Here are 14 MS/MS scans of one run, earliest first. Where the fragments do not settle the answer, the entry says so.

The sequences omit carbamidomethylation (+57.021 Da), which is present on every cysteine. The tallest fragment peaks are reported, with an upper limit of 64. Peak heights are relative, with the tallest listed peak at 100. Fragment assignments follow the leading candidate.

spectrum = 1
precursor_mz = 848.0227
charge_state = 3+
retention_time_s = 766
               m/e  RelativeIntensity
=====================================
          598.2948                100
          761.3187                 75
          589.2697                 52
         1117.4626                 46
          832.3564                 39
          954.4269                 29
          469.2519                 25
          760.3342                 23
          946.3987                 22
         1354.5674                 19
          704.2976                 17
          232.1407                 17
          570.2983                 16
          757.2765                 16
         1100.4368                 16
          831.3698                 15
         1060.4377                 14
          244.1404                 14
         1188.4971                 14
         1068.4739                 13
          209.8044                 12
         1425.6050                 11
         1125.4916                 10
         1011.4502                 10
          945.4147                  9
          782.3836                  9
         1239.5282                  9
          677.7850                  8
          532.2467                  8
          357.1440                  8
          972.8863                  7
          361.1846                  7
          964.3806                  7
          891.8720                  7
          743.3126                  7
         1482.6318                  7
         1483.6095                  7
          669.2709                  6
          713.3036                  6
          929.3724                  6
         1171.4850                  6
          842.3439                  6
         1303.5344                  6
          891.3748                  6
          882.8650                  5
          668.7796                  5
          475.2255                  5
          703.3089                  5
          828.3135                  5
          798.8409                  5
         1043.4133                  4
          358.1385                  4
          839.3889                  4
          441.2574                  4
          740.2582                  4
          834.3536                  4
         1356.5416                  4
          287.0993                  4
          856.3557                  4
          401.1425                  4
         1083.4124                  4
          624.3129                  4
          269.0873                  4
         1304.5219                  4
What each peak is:
598.2948,b5
761.3187,y8
589.2697,y6
1117.4626,y12
832.3564,y9
954.4269,b9
469.2519,b4
946.3987,y10
1354.5674,b14
704.2976,y7
232.1407,y2
570.2983,a5
1100.4368,y12-NH3
1060.4377,y11
244.1404,b2
1188.4971,y13
1068.4739,b11
1425.6050,b15
1125.4916,b12
1011.4502,b10
782.3836,b7
1239.5282,b13
677.7850,b14++
532.2467,y5
972.8863,y22++
361.1846,y3
964.3806,y22-NH3++
891.8720,b19++ isotope
743.3126,y8-H2O
1482.6318,b16
669.2709,b14-NH3++
713.3036,b15++
929.3724,y10-NH3
1171.4850,y13-NH3
842.3439,p-NH3+++
1303.5344,y14
891.3748,b19++
882.8650,b19-NH3++
668.7796,b14-H2O++
475.2255,y4
798.8409,b17++
1043.4133,y11-NH3
358.1385,internal GNDA
441.2574,a4
287.0993,internal GND
Match: RSPQEPSGDGGGNDAGNNAGN(deam)GGNEGR
Reliability: strong

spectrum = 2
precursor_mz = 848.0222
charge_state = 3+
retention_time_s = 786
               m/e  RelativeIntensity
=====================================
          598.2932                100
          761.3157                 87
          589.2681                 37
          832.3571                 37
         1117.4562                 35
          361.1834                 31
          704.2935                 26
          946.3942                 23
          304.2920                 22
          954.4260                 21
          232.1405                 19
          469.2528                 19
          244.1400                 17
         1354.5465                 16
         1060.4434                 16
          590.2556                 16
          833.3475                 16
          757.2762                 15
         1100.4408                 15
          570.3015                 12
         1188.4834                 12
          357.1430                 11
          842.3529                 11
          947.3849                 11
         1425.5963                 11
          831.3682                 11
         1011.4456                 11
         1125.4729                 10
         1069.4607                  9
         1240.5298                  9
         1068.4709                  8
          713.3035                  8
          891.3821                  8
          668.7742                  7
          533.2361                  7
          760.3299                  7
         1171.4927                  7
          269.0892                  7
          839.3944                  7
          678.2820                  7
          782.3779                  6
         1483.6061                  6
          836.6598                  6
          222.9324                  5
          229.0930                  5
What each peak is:
598.2932,b5
761.3157,y8
589.2681,y6
832.3571,y9
1117.4562,y12
361.1834,y3
704.2935,y7
946.3942,y10
954.4260,b9
232.1405,y2
469.2528,b4
244.1400,b2
1354.5465,b14
1060.4434,y11
1100.4408,y12-NH3
570.3015,a5
1188.4834,y13
357.1430,internal PSGD
842.3529,p-NH3+++
1425.5963,b15
1011.4456,b10
1068.4709,b11
713.3035,b15++
891.3821,b19++
668.7742,b14-H2O++
839.3944,b8
782.3779,b7
229.0930,internal NN
Match: RSPQEPSGDGGGNDAGNNAGN(deam)GGNEGR
Reliability: weak
Alternatives: RSPQEPSGDGGGNDAGNNAGNGGN(deam)EGR (very weak)
Too few site-determining ions to place the modification firmly.

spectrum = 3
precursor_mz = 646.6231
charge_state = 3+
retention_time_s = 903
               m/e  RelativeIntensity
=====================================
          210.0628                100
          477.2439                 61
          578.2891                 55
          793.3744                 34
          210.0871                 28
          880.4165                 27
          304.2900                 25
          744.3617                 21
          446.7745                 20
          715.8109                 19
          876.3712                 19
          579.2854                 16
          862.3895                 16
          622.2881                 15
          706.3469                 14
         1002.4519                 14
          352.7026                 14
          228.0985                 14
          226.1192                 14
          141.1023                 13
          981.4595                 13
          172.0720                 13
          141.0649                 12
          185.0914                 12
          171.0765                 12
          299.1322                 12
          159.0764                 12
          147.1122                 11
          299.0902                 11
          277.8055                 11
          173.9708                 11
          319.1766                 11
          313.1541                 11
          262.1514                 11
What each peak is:
477.2439,y5
578.2891,y6
793.3744,y8
880.4165,y9
706.3469,y7
981.4595,y10
172.0720,b2
262.1514,y2
Match: GNN(deam)GGAGGAATAGTSSQTGASSR
Reliability: strong

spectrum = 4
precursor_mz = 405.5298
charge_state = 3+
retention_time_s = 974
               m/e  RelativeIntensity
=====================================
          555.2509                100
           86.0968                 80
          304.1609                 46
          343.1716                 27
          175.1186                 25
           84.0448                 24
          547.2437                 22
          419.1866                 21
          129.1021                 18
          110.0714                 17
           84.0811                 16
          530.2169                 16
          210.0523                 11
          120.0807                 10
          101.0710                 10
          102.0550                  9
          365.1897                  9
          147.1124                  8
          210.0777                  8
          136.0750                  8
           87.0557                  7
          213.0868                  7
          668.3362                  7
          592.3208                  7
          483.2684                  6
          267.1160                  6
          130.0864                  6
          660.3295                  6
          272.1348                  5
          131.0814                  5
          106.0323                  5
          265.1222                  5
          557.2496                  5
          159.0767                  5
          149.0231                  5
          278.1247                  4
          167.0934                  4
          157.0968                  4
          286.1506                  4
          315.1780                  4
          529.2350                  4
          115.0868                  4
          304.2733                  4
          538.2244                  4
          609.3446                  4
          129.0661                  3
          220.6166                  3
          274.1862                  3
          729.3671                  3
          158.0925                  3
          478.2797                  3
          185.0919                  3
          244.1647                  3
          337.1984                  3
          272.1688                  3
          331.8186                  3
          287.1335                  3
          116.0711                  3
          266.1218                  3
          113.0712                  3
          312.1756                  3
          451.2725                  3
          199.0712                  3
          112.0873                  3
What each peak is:
555.2509,b5
86.0968,Imm-L/I
304.1609,y2
343.1716,b3
175.1186,y1
84.0448,Imm-E-H2O
547.2437,y4
419.1866,y3
530.2169,y4-NH3
101.0710,Imm-Q
102.0550,Imm-E
213.0868,internal PD
668.3362,b6
660.3295,y5
272.1348,b2
265.1222,y4-H2O++
286.1506,y2-H2O
315.1780,a3
529.2350,y4-H2O
538.2244,b5-NH3
220.6166,b4++
158.0925,y1-NH3
185.0919,internal PD-CO
287.1335,y2-NH3
112.0873,Imm-R-NH3
Match: RDAPDIQDER
Reliability: very strong

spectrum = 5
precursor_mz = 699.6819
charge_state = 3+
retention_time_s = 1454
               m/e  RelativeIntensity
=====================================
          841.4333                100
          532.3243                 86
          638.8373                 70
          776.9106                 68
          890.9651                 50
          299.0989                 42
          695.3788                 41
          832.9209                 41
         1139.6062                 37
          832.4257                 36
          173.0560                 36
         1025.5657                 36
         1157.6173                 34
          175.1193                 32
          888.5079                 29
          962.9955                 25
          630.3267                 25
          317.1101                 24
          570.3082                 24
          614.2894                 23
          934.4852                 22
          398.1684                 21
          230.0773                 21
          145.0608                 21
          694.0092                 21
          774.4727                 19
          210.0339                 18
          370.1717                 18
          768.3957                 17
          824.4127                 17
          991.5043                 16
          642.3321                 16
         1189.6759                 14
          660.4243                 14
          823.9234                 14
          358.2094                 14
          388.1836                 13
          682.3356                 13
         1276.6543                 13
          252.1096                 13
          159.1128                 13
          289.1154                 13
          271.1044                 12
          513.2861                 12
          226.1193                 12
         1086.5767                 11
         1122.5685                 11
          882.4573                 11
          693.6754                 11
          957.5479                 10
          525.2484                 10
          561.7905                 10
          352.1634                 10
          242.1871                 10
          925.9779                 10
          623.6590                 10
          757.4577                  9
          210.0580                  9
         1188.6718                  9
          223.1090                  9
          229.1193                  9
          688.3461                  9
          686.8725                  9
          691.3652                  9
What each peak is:
841.4333,y13++
532.3243,y4
638.8373,y10++
776.9106,y12++
890.9651,y14++
299.0989,b4-H2O
695.3788,y11++
832.9209,y13-NH3++
1139.6062,y9
832.4257,y13-H2O++
173.0560,b2
1025.5657,y8
175.1193,y1
888.5079,y7
962.9955,y16++
630.3267,y10-NH3++
317.1101,b4
570.3082,y9++
934.4852,y15++
398.1684,b5-H2O
230.0773,b3
145.0608,a2
694.0092,p-NH3+++
768.3957,y12-NH3++
991.5043,y17++
642.3321,y16+++
660.4243,y5
252.1096,internal HN
289.1154,a4
513.2861,y8++
882.4573,y14-NH3++
693.6754,p-H2O+++
561.7905,y9-NH3++
925.9779,y15-NH3++
229.1193,internal VE
686.8725,y11-NH3++
Match: N(deam)GGSVEYLHNHNNKPFIR
Reliability: very strong

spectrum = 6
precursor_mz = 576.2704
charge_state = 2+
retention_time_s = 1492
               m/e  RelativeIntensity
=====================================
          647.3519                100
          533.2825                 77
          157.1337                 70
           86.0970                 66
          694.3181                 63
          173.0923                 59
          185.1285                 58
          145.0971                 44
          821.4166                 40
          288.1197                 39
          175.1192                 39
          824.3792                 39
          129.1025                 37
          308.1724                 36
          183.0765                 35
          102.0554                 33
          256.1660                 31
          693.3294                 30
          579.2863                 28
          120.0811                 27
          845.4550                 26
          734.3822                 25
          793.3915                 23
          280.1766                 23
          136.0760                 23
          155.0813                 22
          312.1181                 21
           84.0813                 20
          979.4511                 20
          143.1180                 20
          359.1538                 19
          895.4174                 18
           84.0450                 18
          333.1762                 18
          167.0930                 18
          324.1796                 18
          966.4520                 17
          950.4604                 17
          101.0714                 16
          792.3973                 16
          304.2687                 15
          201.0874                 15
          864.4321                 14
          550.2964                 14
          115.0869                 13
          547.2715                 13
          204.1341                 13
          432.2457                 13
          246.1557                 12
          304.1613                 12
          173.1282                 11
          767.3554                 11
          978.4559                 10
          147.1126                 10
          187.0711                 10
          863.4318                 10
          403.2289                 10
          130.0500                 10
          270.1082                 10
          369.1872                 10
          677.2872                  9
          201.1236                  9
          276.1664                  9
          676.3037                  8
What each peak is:
694.3181,y6
173.0923,b2
145.0971,a2
288.1197,b3
175.1192,y1
102.0554,Imm-E
579.2863,y5
120.0811,Imm-F
793.3915,y7
155.0813,b2-H2O
979.4511,y9
359.1538,b4
84.0450,Imm-E-H2O
864.4321,y8
246.1557,y2
270.1082,b3-H2O
677.2872,y6-NH3
676.3037,y6-H2O
Match: TADAVN(deam)GFEAR
Reliability: very strong

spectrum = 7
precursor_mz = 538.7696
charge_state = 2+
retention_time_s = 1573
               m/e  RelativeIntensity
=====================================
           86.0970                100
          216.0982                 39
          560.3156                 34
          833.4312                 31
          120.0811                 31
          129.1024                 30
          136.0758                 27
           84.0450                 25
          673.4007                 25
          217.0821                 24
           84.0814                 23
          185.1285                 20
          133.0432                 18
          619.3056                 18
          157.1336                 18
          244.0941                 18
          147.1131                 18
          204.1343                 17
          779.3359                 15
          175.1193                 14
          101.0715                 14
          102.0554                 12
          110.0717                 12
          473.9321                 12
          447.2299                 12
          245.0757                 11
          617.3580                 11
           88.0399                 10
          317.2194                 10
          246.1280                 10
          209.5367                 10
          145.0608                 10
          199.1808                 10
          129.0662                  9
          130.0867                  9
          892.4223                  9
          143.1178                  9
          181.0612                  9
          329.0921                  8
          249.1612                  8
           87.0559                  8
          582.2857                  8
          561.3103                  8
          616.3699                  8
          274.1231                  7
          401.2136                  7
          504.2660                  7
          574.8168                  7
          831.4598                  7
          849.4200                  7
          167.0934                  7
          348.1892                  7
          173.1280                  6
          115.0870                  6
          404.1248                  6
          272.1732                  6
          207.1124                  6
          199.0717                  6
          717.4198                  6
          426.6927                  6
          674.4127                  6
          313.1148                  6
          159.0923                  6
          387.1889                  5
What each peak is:
86.0970,Imm-L/I
129.1024,y1-H2O
84.0450,Imm-E-H2O
217.0821,a2
84.0814,Imm-K-NH3
147.1131,y1
204.1343,y2
102.0554,Imm-E
245.0757,b2
88.0399,a1
317.2194,y3
130.0867,y1-NH3
87.0559,Imm-N
616.3699,y6
831.4598,y8
717.4198,y7
Match: DENTGEILGK picked at isotope +1
Reliability: strong

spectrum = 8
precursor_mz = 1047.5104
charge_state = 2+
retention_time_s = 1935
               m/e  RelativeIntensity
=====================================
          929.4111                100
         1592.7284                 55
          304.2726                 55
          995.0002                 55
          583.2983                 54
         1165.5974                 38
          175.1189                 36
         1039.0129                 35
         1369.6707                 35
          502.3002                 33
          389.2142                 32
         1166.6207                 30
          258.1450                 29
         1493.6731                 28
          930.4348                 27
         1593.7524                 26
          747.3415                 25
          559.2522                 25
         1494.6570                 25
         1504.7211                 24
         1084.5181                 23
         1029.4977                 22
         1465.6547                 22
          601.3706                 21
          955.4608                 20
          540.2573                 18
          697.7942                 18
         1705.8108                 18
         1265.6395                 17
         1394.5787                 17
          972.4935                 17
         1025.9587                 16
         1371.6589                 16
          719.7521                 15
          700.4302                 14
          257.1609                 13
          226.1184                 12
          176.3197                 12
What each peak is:
929.4111,b8
1592.7284,b14
583.2983,y10++
1165.5974,y10
1039.0129,p-NH3++
502.3002,y4
389.2142,y3
258.1450,y2-NH3
1493.6731,b13
747.3415,b13++
1465.6547,a13
601.3706,y5
697.7942,b12++
1705.8108,b15
1394.5787,b12
700.4302,y6
257.1609,y2-H2O
Match: RAVCTPEN(deam)GCTFVVLNQK
Reliability: strong

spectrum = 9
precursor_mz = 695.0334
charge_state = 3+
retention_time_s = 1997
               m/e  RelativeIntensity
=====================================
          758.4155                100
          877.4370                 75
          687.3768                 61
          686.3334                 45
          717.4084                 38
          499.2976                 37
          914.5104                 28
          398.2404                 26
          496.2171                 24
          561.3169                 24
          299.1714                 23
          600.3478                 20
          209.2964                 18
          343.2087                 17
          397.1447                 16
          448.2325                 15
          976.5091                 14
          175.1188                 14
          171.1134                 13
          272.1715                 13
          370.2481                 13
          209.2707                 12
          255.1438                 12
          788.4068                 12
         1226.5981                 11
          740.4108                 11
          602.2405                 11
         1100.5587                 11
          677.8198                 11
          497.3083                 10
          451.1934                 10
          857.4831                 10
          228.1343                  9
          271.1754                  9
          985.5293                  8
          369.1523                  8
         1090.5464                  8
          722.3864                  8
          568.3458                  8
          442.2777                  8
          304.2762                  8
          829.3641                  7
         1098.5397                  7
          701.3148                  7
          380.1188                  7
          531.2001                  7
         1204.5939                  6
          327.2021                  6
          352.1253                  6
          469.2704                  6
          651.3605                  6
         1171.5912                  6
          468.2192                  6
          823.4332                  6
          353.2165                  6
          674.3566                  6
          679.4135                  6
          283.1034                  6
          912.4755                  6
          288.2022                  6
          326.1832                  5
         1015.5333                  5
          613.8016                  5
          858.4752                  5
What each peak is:
758.4155,y8
687.3768,y7
499.2976,y5
914.5104,y10
398.2404,b5
299.1714,b4
600.3478,y6
343.2087,y3
175.1188,y1
171.1134,b2
272.1715,y2
255.1438,y2-NH3
1226.5981,b15
740.4108,y8-H2O
1100.5587,y12
497.3083,b6
857.4831,y9
228.1343,internal AGV
271.1754,a4
722.3864,b9-H2O
568.3458,b7
442.2777,y4
1098.5397,b13
327.2021,internal AGVV
823.4332,b10-H2O
912.4755,b11
326.1832,y3-NH3
Match: VAAGVVAN(deam)GTAADAGVASTGVAPR
Reliability: strong

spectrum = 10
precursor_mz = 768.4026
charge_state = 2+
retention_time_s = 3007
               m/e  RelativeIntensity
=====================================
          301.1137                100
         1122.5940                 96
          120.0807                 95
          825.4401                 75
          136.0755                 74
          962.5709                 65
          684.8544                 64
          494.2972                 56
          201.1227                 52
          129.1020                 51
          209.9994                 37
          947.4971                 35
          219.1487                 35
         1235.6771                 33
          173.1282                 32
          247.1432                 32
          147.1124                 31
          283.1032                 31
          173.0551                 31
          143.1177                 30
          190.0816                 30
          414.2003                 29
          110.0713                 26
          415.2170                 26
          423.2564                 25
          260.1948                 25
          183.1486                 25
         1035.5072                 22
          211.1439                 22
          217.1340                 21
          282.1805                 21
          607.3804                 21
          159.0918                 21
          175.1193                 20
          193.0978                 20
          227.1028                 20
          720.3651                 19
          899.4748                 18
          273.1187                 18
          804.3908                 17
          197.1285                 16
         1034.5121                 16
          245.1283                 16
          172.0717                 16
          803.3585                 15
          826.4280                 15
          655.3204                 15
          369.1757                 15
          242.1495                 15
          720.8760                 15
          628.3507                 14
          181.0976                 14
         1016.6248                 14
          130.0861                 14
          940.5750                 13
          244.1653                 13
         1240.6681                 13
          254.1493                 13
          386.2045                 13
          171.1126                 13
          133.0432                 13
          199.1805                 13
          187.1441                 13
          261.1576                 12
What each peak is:
301.1137,b3
1122.5940,y10
136.0755,Imm-Y
962.5709,y9
494.2972,y4
129.1020,y1-H2O
1235.6771,y11
147.1124,y1
283.1032,b3-H2O
173.0551,b2
414.2003,b4
423.2564,y3
260.1948,y2
607.3804,y5
273.1187,a3
130.0861,y1-NH3
386.2045,a4
133.0432,Imm-C(cam)
Match: N(deam)GQLCGNALIAYLK
Reliability: strong

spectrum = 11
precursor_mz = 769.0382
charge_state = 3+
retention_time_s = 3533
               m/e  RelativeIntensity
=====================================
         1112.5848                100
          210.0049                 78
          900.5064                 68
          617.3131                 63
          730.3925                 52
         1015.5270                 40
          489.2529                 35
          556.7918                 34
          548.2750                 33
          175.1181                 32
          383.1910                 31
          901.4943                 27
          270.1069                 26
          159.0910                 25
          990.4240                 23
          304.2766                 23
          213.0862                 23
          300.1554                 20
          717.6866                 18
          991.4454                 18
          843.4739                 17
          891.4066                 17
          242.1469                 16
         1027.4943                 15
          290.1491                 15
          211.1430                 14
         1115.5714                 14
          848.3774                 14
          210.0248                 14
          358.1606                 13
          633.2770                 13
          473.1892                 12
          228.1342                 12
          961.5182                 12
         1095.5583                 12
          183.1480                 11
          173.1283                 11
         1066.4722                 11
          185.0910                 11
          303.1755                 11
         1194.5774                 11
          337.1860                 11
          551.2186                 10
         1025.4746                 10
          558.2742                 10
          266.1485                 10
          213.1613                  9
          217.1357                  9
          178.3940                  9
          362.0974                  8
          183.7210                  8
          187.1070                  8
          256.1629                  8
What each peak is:
1112.5848,y9
900.5064,y7
617.3131,y4
730.3925,y5
1015.5270,y8
489.2529,y3
556.7918,y9++
548.2750,y9-NH3++
175.1181,y1
383.1910,internal PDGL
270.1069,internal PDG
159.0910,Imm-W
990.4240,b9
213.0862,internal PD
843.4739,y6
242.1469,internal IQ
290.1491,b3
358.1606,internal DLE
633.2770,b6
1095.5583,y9-NH3
185.0910,internal PD-CO
303.1755,y2
Match: AAFLDDLEDMAPDGLIQWQR picked at isotope +1
Reliability: very strong

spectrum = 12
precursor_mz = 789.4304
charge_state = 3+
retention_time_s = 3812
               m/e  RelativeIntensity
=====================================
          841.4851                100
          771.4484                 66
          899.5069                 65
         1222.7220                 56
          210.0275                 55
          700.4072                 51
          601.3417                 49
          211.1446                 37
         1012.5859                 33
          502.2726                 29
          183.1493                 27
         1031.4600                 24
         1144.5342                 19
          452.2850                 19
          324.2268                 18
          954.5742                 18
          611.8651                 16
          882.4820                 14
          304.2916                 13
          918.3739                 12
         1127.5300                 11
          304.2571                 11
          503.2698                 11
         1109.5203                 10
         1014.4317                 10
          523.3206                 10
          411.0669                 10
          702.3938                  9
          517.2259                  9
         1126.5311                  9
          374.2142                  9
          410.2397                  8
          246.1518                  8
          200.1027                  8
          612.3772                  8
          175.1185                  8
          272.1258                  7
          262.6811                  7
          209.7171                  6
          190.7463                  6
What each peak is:
771.4484,y7
899.5069,y8
1222.7220,y11
700.4072,y6
601.3417,y5
211.1446,internal LP
1012.5859,y9
502.2726,y4
183.1493,internal LP-CO
1031.4600,b11
1144.5342,b12
452.2850,internal PLIQ
324.2268,internal LLP
611.8651,y11++
882.4820,y8-NH3
918.3739,b10
1127.5300,b12-NH3
1014.4317,b11-NH3
523.3206,internal PLIQA
1126.5311,b12-H2O
374.2142,y3
246.1518,y2
200.1027,internal QA
175.1185,y1
Match: SGGNN(deam)GTTEVLLPLIQAVVQQAR
Reliability: moderate
Alternatives: SGGN(deam)NGTTEVLLPLIQAVVQQAR (very weak)
Too few site-determining ions to place the modification firmly.

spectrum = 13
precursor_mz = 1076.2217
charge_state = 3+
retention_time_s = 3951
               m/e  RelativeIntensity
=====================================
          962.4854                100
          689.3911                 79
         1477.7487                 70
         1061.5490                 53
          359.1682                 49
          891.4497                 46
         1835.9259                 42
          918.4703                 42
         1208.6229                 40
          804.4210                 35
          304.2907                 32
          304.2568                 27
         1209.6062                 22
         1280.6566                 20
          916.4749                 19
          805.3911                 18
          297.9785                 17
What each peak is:
962.4854,y9
689.3911,y6
1477.7487,y14
1061.5490,y10
359.1682,internal PFN
891.4497,y8
1835.9259,y17
1208.6229,y11
804.4210,y7
Match: VFTDSSPALAAAFLPFNPTAFVASN(deam)SNSILR
Reliability: strong

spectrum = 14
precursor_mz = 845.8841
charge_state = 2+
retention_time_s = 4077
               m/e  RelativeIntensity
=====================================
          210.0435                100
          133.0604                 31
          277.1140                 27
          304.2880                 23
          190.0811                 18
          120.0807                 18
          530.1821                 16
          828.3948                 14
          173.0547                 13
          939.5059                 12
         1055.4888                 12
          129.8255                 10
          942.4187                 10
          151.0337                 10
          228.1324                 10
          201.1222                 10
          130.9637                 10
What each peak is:
133.0604,y1
277.1140,y3
190.0811,y2
530.1821,b5
173.0547,y2-NH3
1055.4888,b10
942.4187,b9
Match: AN(deam)NNDIVEAIMDLSGN
Reliability: very weak
Alternatives: ANN(deam)NDIVEAIMDLSGN (very weak); ANNN(deam)DIVEAIMDLSGN (very weak)
Too few site-determining ions to place the modification firmly.

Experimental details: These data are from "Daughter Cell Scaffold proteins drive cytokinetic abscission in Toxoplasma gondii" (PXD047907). Source organism: Toxoplasma gondii GT1. Tachyzoite lysates immunoprecipitated with anti-HA (Protein A beads); inputs urea/trypsin digested, IPs digested with iST kit (Trypsin/LysC); nanoLC C18 90 min gradient on Q Exactive HF, DDA top20 HCD. The sample: material: tachyzoites. The proteins were cleaved with trypsin.